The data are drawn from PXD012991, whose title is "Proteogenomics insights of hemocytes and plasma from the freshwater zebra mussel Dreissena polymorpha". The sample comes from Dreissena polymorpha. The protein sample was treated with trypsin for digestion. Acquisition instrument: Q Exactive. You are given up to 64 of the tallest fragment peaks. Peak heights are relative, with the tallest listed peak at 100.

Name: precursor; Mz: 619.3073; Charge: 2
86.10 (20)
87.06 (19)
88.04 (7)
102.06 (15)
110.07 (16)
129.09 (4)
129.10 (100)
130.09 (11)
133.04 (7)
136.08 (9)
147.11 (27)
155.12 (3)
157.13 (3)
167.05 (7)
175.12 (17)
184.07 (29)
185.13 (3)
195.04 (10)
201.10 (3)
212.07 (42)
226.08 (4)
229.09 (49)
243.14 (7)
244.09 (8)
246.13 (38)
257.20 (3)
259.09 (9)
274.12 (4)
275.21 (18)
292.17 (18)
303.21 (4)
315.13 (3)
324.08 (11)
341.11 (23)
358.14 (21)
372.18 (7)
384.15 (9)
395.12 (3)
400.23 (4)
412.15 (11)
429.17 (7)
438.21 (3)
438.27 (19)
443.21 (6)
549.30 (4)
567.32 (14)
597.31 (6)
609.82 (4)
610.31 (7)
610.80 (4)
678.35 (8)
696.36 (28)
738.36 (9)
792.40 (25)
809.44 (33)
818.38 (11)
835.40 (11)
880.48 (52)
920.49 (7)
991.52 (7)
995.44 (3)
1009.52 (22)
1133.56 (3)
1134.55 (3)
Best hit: NNEALEEYKK
Assignment confidence: high, 99%
Calculated mass: 1236.5986 Da
Mass error: +1.1 ppm
Protein match: Myosin motor domain-containing protein (DPMN_026642, A0A9D4RDQ0)
Precursor neutral mass: 1236.600 Da
Ion assignments: 129.10 = y1-H2O, 880.48 = y7, 229.09 = b2, 212.07 = b2-NH3, 809.44 = y6, 696.36 = y5, 147.11 = y1, 341.11 = b3-NH3, 1009.52 = y8, 358.14 = b3, 86.10 = Imm-L/I, 87.06 = a1, 438.27 = y3, 275.21 = y2, 292.17 = internal YK, 102.06 = Imm-E, 567.32 = y4, 130.09 = y1-NH3, 412.15 = b4-NH3, 259.09 = internal EE, 136.08 = Imm-Y, 678.35 = y5-H2O, 244.09 = internal NE, 243.14 = internal LE, 372.18 = internal LEE, 429.17 = b4, 443.21 = internal EALE, 226.08 = internal NE-H2O, 610.80 = p-NH3 2+, 549.30 = y4-H2O, 185.13 = internal AL, 257.20 = y2-H2O, 157.13 = internal AL-CO, 201.10 = a2, 315.13 = internal NEA